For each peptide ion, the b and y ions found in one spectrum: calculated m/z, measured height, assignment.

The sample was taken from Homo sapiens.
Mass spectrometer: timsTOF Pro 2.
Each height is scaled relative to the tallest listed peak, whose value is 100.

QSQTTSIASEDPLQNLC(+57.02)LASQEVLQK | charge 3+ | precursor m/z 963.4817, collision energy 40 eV
388.255 83 y3
633.284 91 b6
744.425 49 y6
746.368 69 b7
817.405 79 b8
831.457 42 y7
870.969 91 y15++
902.494 54 y8
928.483 69 y16++
1015.578 59 y9
1033.480 67 b10
1036.520 76 y18++
1128.581 14 y20++
1148.507 100 b11
1175.609 69 y10
1402.736 51 y12

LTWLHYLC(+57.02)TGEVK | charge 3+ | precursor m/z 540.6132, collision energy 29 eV
553.769 83 y9++
651.361 61 b5
693.324 35 y6
703.350 100 y11++
753.874 88 y12++
806.408 99 y7
814.425 72 b6
969.471 98 y8
1106.530 38 y9

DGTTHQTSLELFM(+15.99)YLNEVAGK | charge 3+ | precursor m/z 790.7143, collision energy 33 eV
503.282 30 y5
535.741 100 b10++
592.283 76 b11++
617.325 50 y6
640.269 34 b6
650.834 55 y11++
665.817 50 b12++
730.409 47 y7
739.335 81 b13++
893.473 18 y8
941.432 40 b9
1040.508 36 y9
1070.475 41 b10
1183.559 29 b11
1187.577 28 y10
1300.661 49 y11
1330.627 31 b12

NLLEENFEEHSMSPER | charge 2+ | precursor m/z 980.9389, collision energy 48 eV
401.214 43 y3
706.319 70 y6
843.378 100 y7
972.420 69 y8
1248.531 84 y10

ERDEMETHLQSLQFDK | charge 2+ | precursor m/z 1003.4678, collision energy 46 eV
537.267 73 y4
650.351 61 y5
661.261 99 b5
865.441 53 y7
891.351 81 b7
1115.584 100 y9
1141.494 10 b9

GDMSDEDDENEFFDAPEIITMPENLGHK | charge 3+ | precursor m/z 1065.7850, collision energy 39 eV
391.128 68 b4
506.155 85 b5
513.755 100 y9++
570.298 71 y10++
626.840 87 y11++
697.363 49 y6
739.887 63 y13++
750.225 25 b7
775.406 55 y14++
794.416 37 y7
865.252 55 b8
925.456 45 y8
1026.504 48 y9
1139.588 51 y10
1384.448 56 b12
1531.517 81 b13
1646.543 51 b14

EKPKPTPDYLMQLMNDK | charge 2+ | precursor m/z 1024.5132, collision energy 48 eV
376.183 57 y3
483.293 48 b4
507.223 91 y4
620.307 88 y5
681.393 75 b6
1169.620 54 b10
1300.661 100 b11
1565.734 74 y13

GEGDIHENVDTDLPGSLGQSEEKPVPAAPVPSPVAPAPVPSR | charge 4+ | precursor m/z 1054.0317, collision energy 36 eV
278.166 31 y5++
359.204 11 y3
362.211 23 y7++
397.730 26 y8++
472.204 7 b5
495.790 27 y10++
533.725 28 b10++
555.325 13 y5
584.249 14 b11++
587.833 100 y12++
609.263 13 b6
626.362 17 y6
641.763 18 b12++
685.893 34 y14++
698.305 14 b13++
721.412 24 y15++
723.415 48 y7
738.305 8 b7
794.452 9 y8
805.457 24 y17++
818.858 19 b16++
852.348 9 b8
875.400 4 b17++
893.520 10 y9
903.517 16 y19++
903.911 7 b18++
951.417 9 b9
967.940 17 b19++
990.573 13 y10
1011.456 10 b20++
1032.086 20 y21++
1077.605 13 y11
1140.123 14 y23++
1140.499 10 b22++
1174.658 10 y12
1204.546 11 b23++
1232.663 18 y25++
1273.726 3 y13
1282.518 11 b12
1302.607 15 b25++
1361.232 10 y28++
1370.779 5 y14
1386.652 25 b27++
1395.602 15 b13
1409.759 17 y29++
1422.170 15 b28++
1520.231 10 b30++
1549.677 8 b15
1612.273 6 b32++